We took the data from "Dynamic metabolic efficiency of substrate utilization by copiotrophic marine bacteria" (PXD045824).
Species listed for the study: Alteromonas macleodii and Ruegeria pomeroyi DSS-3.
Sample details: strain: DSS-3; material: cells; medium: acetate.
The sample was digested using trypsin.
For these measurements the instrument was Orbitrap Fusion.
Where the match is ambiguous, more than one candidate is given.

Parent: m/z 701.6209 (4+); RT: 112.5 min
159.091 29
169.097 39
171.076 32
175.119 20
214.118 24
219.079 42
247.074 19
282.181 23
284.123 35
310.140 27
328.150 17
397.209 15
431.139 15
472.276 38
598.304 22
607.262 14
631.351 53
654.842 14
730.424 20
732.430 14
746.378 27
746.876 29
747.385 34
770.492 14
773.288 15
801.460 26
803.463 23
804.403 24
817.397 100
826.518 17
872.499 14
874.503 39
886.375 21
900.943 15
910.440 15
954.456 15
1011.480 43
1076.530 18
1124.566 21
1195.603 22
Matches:
  NKEEYVRGETAITPETLAAVGNALTR 60%
Observed mass: 2802.454 Da
Ions assigned: 631.351 y(6) | 746.876 b(13)++ M+1 | 746.378 b(13)++ | 801.460 y(8) | 730.424 y(7) | 175.119 y(1) | 900.943 b(16)-H2O++ | 872.499 y(9)
Probably mixed in: DMGWDPAIVNVNGGAIAIGHPIGASGC[Carbamidomethyl]R (4+), giving 247.074 b(2) | 607.262 y(6) | 817.397 y(8) | 886.375 b(8) | 954.456 y(9) | 1011.480 y(10) | 1124.566 y(11) | 1195.603 y(12)